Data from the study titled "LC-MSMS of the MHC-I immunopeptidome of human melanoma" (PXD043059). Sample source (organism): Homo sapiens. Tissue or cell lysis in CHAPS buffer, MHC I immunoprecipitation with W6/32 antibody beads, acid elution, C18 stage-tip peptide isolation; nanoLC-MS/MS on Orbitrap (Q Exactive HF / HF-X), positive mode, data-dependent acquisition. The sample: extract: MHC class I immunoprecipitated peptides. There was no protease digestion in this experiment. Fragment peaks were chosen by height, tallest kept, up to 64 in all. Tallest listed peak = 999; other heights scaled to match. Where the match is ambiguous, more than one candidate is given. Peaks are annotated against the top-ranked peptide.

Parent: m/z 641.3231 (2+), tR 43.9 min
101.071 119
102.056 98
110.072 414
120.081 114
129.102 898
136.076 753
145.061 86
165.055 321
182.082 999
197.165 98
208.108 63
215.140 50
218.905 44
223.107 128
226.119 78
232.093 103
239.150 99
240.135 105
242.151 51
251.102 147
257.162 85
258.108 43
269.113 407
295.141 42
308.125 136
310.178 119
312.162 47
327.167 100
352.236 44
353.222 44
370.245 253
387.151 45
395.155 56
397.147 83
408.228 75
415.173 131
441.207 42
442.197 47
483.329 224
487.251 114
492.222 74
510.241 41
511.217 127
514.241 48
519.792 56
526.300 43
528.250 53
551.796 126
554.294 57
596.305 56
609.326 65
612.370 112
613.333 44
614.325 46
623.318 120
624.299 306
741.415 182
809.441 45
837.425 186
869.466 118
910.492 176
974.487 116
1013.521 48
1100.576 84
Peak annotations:
ion	m/z
y1 +Y	182.082
y2 +S	269.113
b2 +KQ	257.162
b3 +I	370.245
b4 +I	483.329
b5 +E	612.370
b6 +E	741.415
b7 +Q	869.466
b9 +SG	1013.521
b10 +S	1100.576
y2-H2O	251.102
y3-H2O	308.125
y4-H2O	395.155
b2-H2O	239.150
b2-NH3	240.135
b3-H2O	352.236
b3-NH3	353.222
int(SG)	145.061
int(SGS)	232.093
int(QI)	242.151
int(EQ)	258.108
int(EEQ)	387.151
imm Q	101.071
imm E	102.056
imm Y	136.076
Putative peptide: KQIIEEQSGSY [firm, 99%]
Mods: none; Molecular formula: C55H88N14O21; Calculated monoisotopic mass: 1280.6248 Da; Precursor error: +5.3 ppm; Bonds covered: 8 of 10; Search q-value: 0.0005; From protein: Disks large homolog 1 (DLG1, Q12959); Residues: 885-895; Residues whose order the peaks leave open: K1-Q2, S8-G9